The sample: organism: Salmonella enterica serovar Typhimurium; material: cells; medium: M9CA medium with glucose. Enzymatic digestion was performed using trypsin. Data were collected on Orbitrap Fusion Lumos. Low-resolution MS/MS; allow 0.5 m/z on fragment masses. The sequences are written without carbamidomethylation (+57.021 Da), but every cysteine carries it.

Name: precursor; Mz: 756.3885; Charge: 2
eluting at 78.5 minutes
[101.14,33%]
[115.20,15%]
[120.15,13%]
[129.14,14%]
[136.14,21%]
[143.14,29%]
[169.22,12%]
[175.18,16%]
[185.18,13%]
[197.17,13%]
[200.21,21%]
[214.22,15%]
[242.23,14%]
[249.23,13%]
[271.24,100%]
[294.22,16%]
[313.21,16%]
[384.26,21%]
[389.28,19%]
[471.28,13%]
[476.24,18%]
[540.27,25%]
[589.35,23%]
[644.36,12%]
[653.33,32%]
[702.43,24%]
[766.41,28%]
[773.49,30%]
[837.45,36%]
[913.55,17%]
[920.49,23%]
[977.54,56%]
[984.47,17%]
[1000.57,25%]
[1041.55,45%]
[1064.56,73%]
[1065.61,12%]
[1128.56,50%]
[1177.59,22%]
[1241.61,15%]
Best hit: AAQLSGFALLM[+15.9949]M[+15.9949]AR
Estimated probability: 99%
Not ruled out: none close
PTMs: oxidation on M11 and oxidation on M12
Theoretical neutral mass: 1510.7636 Da
Precursor error: -0.8 ppm
Share of listed intensity explained: 45%
Bonds covered: 10 of 13
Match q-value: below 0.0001
Measured neutral mass: 1510.762 Da
Order taken from the database: M11-A13
Assignments: 115.20 is a2+, 120.15 is imm. F, 143.14 is b2+, 175.18 is y1+, 271.24 is b3+, 384.26 is b4+, 471.28 is b5+, 540.27 is y4+, 653.33 is y5+, 766.41 is y6+, 837.45 is y7+, 984.47 is y8+, 1041.55 is y9+, 1128.56 is y10+, 1241.61 is y11+